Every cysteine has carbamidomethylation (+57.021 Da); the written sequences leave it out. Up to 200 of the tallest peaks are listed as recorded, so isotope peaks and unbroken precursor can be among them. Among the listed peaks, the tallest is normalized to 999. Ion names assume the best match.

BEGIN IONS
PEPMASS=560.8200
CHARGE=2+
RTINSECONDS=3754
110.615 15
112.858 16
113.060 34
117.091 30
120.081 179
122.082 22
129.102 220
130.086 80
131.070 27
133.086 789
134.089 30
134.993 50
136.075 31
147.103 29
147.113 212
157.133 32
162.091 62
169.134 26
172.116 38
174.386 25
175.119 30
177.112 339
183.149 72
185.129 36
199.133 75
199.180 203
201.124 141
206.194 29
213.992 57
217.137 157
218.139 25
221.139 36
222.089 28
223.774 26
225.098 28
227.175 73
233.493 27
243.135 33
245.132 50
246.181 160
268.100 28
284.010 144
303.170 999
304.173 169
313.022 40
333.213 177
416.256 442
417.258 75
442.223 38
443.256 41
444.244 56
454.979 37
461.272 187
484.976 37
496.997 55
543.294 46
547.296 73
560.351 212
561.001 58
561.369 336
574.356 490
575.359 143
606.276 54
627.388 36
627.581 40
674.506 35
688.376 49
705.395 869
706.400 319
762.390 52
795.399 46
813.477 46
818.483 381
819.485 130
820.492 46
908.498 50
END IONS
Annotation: 147.113 -> y1 +K, 246.181 -> y2 +V, 333.213 -> y3 +S, 461.272 -> y4 +Q, 574.356 -> y5 +L, 705.395 -> y6 +M, 818.483 -> y7 +L, 303.170 -> b2 +(+42.01)-FL, 416.256 -> b3 +L, 547.296 -> b4 +M, 129.102 -> y1-H2O, 130.086 -> y1-NH3, 444.244 -> y4-NH3, 688.376 -> y6-NH3, 162.091 -> a1, 199.180 -> int(LL-CO), 217.137 -> int(LM-CO), 227.175 -> int(LL), 245.132 -> int(LM), 120.081 -> immonium F, 218.139 -> int(LM-CO) iso1, 304.173 -> b2 iso1, 417.258 -> b3 iso1, 575.359 -> y5 iso1, 706.400 -> y6 iso1, 819.485 -> y7 iso1, 820.492 -> y7 iso2
Peptide: (+42.01)-FLLMLQSVK, high, 90%
Theoretical neutral mass: 1119.6362 Da | Bonds covered: 7 of 8 | Precursor neutral mass: 1119.625 Da | Order taken from the database: F1-L2

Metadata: Origin (species): Homo sapiens. Protease: trypsin. Method used for fragmentation: HCD.